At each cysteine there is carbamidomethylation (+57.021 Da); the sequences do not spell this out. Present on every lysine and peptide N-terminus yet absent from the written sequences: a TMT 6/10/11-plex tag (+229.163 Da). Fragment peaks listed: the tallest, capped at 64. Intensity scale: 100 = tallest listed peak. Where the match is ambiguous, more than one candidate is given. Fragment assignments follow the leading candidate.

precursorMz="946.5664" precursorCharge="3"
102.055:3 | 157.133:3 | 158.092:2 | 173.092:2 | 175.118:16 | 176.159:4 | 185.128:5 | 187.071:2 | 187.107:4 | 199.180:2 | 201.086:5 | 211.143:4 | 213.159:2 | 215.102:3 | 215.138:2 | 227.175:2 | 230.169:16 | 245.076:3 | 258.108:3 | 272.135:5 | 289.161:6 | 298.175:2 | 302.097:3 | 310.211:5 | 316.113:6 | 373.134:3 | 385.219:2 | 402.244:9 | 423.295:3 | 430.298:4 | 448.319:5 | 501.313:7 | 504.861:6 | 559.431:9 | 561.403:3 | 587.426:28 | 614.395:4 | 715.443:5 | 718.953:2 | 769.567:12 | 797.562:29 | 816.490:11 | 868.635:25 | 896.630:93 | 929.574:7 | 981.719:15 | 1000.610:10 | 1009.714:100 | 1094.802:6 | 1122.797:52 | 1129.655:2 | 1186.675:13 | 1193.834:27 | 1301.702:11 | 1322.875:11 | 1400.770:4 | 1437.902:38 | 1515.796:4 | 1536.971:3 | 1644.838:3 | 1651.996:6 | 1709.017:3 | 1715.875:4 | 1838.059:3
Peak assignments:
175.118  y1 +R
289.161  y2 +N
402.244  y3 +L
501.313  y4 +V
614.395  y5 +L
715.443  y6 +T
816.490  y7 +T
929.574  y8 +L
1000.610  y9 +A
1129.655  y10 +E
1186.675  y11 +G
1301.702  y12 +D
1400.770  y13 +V
1515.796  y14 +D
1644.838  y15 +E
1715.875  y16 +A
587.426  b1 +K
797.562  b3 +PL
896.630  b4 +V
1009.714  b5 +I
1122.797  b6 +I
1193.834  b7 +A
1322.875  b8 +E
1437.902  b9 +D
1536.971  b10 +V
1651.996  b11 +D
1709.017  b12 +G
1838.059  b13 +E
158.092  y1-NH3
272.135  y2-NH3
385.219  y3-NH3
559.431  a1
769.567  a3
868.635  a4
981.719  a5
1094.802  a6
157.133  int IA-CO
173.092  int AE-CO
185.128  int IA
187.071  int GE
187.107  int DV-CO
199.180  int II-CO
201.086  int AE
211.143  int PL
213.159  int LV
215.102  int DV
215.138  int LT
227.175  int II
245.076  int ED
258.108  int GEA
302.097  int DGE
310.211  int PLV
316.113  int AED
373.134  int DGEA
423.295  int PLVI
102.055  imm(E)
230.169  whole tag
Candidates:
#1 KPLVIIAEDVDGEALTTLVLNR - confident
Modified residues: only the fixed ones | Calculated mass: 2836.6679 Da | Share of listed intensity explained: 96% | Bond coverage: 20 of 21 | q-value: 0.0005 | From protein: Heat shock protein 60 (NEMVEDRAFT_v1g178049, A7RHS7) | Protein positions: 279-300 | Taxon: Nematostella vectensis | Order not fixed by the main ion series: P2-L3

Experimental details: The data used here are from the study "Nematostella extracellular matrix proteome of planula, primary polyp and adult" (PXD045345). The sample was obtained from Nematostella vectensis. Sample details: material: decellularized mesoglea (extracellular matrix). Enzymatic digestion was performed using trypsin. The mass spectrometer used for acquisition was Q Exactive.